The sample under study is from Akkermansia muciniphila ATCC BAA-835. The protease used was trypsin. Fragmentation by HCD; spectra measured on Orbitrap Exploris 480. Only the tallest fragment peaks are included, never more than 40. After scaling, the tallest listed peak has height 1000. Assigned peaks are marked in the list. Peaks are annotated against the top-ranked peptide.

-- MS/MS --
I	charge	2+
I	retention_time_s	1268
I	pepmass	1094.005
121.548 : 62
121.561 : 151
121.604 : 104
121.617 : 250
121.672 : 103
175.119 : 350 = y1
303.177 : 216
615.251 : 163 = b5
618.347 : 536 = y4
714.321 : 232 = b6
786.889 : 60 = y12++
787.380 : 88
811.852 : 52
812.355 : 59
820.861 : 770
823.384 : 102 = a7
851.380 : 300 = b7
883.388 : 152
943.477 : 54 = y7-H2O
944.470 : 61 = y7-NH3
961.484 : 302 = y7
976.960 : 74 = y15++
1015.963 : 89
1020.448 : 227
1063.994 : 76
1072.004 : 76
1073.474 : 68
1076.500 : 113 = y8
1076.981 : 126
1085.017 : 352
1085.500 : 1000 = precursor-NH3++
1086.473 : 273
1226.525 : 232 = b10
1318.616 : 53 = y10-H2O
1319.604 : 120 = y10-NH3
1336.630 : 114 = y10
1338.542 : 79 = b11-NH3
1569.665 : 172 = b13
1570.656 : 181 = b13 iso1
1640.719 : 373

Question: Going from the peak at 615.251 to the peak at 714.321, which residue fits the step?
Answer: It works out to 99.070, which fits valine (V) (residue mass 99.068).

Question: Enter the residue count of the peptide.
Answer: 17 residues in total.

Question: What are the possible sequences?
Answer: FSHNEVHPYDEVDWTRR, probability 0.99